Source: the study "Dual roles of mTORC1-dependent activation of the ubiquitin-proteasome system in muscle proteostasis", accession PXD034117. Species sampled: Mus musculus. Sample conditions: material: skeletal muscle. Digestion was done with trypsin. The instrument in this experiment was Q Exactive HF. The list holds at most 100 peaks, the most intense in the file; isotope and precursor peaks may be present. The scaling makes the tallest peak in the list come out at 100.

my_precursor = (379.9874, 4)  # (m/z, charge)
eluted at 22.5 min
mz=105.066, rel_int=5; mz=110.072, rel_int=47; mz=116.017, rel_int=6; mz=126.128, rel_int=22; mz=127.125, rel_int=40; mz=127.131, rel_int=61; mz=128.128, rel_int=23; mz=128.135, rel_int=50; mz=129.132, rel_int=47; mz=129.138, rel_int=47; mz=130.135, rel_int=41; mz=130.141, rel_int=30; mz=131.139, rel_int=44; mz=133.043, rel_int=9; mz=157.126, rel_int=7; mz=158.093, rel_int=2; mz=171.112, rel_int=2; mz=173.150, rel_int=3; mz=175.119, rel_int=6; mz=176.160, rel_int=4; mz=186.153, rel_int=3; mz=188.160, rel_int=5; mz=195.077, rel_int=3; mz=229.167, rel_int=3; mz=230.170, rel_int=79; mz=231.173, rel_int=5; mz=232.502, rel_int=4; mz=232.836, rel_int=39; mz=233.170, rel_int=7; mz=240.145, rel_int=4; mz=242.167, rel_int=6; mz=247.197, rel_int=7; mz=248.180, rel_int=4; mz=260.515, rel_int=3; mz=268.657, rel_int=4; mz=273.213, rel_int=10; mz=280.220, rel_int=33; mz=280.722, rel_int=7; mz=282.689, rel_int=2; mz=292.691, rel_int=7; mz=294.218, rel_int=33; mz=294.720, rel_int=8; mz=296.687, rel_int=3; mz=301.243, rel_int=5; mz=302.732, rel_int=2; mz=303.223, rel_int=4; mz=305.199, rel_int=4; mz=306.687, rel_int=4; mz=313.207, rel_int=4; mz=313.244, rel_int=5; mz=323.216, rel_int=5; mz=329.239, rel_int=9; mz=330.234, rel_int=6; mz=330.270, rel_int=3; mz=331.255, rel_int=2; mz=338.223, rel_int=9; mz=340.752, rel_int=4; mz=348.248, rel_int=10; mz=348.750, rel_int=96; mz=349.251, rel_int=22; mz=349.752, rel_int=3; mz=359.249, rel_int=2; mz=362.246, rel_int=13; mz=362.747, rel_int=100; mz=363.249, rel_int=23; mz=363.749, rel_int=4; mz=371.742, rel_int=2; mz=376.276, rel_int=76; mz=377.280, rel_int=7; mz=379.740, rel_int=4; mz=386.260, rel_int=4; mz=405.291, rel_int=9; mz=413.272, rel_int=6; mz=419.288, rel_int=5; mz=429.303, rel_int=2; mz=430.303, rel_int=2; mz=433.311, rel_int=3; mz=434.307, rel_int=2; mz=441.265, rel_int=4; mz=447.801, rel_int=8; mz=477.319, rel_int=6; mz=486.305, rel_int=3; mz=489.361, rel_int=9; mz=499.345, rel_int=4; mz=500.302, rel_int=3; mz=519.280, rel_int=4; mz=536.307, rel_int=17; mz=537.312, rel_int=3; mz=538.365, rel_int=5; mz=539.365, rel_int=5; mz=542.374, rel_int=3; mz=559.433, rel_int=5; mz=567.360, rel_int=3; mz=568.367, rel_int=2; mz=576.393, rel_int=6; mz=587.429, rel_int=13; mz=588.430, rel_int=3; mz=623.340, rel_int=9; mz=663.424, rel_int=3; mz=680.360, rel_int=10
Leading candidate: [+229.1629]-K[+229.1629]HIGSC[+57.0215]K[+229.1629] (confidence 0.99)
Chemical formula: C58[13C]12H120N15[15N]3O16S
Precursor mass error: +2.7 ppm
Bond coverage: 6 of 6
Interpreted peaks: 110.072: imm H | 126.128: tag reporter | 127.125: tag reporter | 127.131: tag reporter | 128.128: tag reporter | 128.135: tag reporter | 129.132: tag reporter | 129.138: tag reporter | 130.135: tag reporter | 130.141: tag reporter | 131.139: tag reporter | 133.043: imm C(cam) | 230.170: whole tag | 231.173: whole tag M+1 | 242.167: b2+++ | 268.657: y2++ | 294.218: b1++ | 294.720: b1++ M+1 | 359.249: y1-NH3 | 362.747: b2++ | 363.249: b2++ M+1 | 363.749: b2++ M+2 | 376.276: y1 | 377.280: y1 M+1 | 419.288: b3++ | 447.801: b4++ | 519.280: y2-NH3 | 536.307: y2 | 537.312: y2 M+1 | 559.433: a1 | 587.429: b1 | 588.430: b1 M+1 | 623.340: y3 | 680.360: y4